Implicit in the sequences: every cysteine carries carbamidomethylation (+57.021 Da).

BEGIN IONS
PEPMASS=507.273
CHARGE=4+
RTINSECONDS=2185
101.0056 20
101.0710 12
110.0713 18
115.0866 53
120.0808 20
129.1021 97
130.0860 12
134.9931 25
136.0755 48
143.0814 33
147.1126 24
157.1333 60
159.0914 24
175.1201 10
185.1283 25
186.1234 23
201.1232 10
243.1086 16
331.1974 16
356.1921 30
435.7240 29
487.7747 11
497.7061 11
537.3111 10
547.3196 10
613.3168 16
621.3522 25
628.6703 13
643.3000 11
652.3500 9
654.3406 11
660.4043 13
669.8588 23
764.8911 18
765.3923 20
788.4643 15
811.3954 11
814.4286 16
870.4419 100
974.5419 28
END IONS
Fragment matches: 101.0710 = imm. Q | 115.0866 = a(2) | 129.1021 = y(1)-H2O | 130.0860 = y(1)-NH3 | 143.0814 = b(2) | 147.1126 = y(1) | 159.0914 = imm. W | 186.1234 = a(3) | 201.1232 = y(2)-NH3 | 487.7747 = y(8)(2+) | 537.3111 = y(9)(2+) | 547.3196 = y(5) | 621.3522 = y(11)(2+) | 628.6703 = y(18)(3+) | 652.3500 = y(19)(3+) | 660.4043 = y(6) | 669.8588 = y(12)-H2O(2+) | 764.8911 = y(14)(2+) | 765.3923 = y(14)(2+) 13C | 788.4643 = y(7) | 814.4286 = y(15)(2+) | 974.5419 = y(8)
Candidate: AAAGKVGDDPAVWQLKNSAK
Assignment confidence: near certain
Bonds covered: 11 of 19
Species: Homo sapiens
Precursor neutral mass: 2025.063 Da
Order not fixed by the main ion series: A3-K5, G7-D9, P10-A11, K16-A19

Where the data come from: Sample organism: Homo sapiens. Deep proteome mapping of normal healthy human ureter tissue. Whole-tissue protein extract was prefractionated by OFFGel isoelectric focusing into 12 fractions, each digested and analysed separately, and the resulting proteome was compared qualitatively with urine, urinary exosome, kidney, bladder and prostate databases. Sample conditions: run type: fraction series; material: ureter tissue; clinical group: healthy; extract: whole tissue protein extract, OFFGel isoelectric focusing prefractionation, tryptic digest; method: Q Exactive, 120 min reversed-phase gradient, DDA; fraction: OFFGel fraction 5. Cleaved with trypsin. Fragmentation was carried out by HCD.